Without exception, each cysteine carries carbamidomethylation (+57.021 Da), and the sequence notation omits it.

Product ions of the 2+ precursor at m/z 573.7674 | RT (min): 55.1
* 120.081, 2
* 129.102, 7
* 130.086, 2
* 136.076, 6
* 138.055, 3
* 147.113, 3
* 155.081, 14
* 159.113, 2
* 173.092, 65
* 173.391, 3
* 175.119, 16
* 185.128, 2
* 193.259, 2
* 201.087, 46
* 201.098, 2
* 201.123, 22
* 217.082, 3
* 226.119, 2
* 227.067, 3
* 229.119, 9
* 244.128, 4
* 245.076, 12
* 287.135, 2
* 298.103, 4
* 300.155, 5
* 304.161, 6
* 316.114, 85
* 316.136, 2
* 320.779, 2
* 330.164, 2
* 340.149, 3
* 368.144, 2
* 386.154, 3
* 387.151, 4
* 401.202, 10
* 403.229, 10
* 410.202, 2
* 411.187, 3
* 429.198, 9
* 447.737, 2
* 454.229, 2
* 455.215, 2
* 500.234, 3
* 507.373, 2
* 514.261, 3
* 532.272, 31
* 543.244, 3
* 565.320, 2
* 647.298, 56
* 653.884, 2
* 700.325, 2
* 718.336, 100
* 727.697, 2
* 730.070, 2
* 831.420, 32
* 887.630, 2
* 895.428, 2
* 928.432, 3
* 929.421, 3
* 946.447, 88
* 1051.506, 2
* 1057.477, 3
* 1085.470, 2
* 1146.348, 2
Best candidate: AEDLADEVER
ID confidence: firm
Could also be: none in contention
PTMs: none; Monoisotopic mass: 1145.5200 Da; Intensity explained: 87%; Backbone bonds with an ion: 8 of 9; Neutral mass: 1145.520 Da; Order not shown by the fragments: A1-E2
Peak labels: 173.092 -> a2+ | 175.119 -> y1+ | 185.128 -> internal LA | 201.087 -> b2+ | 201.123 -> internal DL-CO | 217.082 -> internal ED-CO | 227.067 -> internal ED-H2O | 229.119 -> internal DL | 245.076 -> internal ED | 287.135 -> y2-NH3+ | 298.103 -> b3-H2O+ | 300.155 -> internal DLA | 304.161 -> y2+ | 316.114 -> b3+ | 401.202 -> a4+ | 403.229 -> y3+ | 411.187 -> b4-H2O+ | 429.198 -> b4+ | 500.234 -> b5+ | 514.261 -> y4-H2O+ | 532.272 -> y4+ | 647.298 -> y5+ | 700.325 -> y6-H2O+ | 718.336 -> y6+ | 831.420 -> y7+ | 928.432 -> y8-H2O+ | 929.421 -> y8-NH3+ | 946.447 -> y8+ | 1057.477 -> y9-H2O+

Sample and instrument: Sample details: organism: human gut microbiota; material: fecal microbes (stool). enzyme=trypsin. Fragmentation by HCD; spectra measured on Orbitrap Fusion.